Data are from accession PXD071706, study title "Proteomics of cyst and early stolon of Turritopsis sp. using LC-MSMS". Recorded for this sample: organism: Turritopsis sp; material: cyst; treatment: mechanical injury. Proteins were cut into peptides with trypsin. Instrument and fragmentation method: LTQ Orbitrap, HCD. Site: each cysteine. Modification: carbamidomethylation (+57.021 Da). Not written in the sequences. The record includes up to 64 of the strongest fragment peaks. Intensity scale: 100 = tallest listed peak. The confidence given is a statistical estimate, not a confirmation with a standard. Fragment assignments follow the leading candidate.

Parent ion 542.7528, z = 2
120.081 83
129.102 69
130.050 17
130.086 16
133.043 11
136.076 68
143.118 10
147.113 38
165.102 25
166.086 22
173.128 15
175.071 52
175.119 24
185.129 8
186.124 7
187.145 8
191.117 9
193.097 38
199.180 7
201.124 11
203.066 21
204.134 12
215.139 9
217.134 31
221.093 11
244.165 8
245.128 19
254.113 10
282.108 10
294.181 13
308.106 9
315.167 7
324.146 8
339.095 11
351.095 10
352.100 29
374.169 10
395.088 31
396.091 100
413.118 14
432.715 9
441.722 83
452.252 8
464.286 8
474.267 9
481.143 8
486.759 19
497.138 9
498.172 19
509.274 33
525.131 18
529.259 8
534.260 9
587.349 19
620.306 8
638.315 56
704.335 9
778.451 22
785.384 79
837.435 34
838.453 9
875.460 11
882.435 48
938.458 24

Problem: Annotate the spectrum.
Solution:
m/z 147.113: y1+
m/z 294.181: y2+
m/z 452.252: y4+
m/z 509.274: y5+
m/z 638.315: y6+
m/z 785.384: y7+
m/z 882.435: y8+
m/z 441.722: y8++
m/z 203.066: b2+
m/z 129.102: y1-H2O+
m/z 130.086: y1-NH3+
m/z 620.306: y6-H2O+
m/z 432.715: y8-H2O++
m/z 282.108: b3-H2O+
m/z 175.071: a2+
m/z 374.169: internal-PFE
m/z 120.081: Imm-F

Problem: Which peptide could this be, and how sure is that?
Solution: DSPFEGGTFK - 0.99

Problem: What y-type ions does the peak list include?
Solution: y1, y2, y4, y5, y6, y7 and y8.

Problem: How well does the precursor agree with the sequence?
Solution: The calculated m/z equals 542.7509; accordingly, the error equals +3.5 ppm.

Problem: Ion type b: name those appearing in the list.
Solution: b2.